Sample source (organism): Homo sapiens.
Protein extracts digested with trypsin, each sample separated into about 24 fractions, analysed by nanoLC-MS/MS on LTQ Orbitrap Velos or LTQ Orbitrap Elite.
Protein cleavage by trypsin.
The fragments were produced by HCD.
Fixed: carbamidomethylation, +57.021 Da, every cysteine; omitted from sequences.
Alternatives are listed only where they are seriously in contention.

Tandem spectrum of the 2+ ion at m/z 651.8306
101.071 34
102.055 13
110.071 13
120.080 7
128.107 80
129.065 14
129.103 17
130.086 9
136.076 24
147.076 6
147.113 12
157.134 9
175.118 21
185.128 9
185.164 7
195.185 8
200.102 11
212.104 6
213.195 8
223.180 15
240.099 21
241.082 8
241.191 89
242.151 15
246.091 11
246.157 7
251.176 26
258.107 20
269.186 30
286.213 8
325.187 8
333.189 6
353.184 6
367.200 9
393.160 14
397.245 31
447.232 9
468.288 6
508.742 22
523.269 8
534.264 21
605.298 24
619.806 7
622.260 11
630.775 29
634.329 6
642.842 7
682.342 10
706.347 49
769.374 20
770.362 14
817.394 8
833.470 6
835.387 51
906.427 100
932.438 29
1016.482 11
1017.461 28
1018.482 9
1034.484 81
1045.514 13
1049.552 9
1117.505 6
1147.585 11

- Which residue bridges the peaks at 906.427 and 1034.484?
  The distance between the peaks is 128.057, which fits the residue mass of glutamine (Q), 128.059.

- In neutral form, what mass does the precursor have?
  It is 1301.647 Da, since (m/z − 1.00728) × 2 gives that value.

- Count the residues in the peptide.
  Residue count: 12.

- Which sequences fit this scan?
  [Acetyl]-LLQAETASNSAR (0.99)

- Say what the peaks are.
  101.071 -> immonium Q, 102.055 -> immonium E, 128.107 -> a1, 175.118 -> y1, 200.102 -> internal-QA, 241.191 -> a2, 242.151 -> internal-LQ, 246.157 -> y2, 251.176 -> b2-H2O, 269.186 -> b2, 333.189 -> y3, 397.245 -> b3, 447.232 -> y4, 468.288 -> b4, 508.742 -> y10-H2O 2+, 534.264 -> y5, 605.298 -> y6, 706.347 -> y7, 835.387 -> y8, 906.427 -> y9, 1016.482 -> y10-H2O, 1017.461 -> y10-NH3, 1034.484 -> y10, 1147.585 -> y11

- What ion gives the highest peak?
  The signal at m/z 906.427 corresponds to y9, namely the last 9 residues (AETASNSAR), charge 1+.

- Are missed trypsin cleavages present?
  Count: 0.

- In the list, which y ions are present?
  y1, y2, y3, y4, y5, y6, y7, y8, y9, y10 and y11.

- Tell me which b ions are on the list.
  b2, b3 and b4.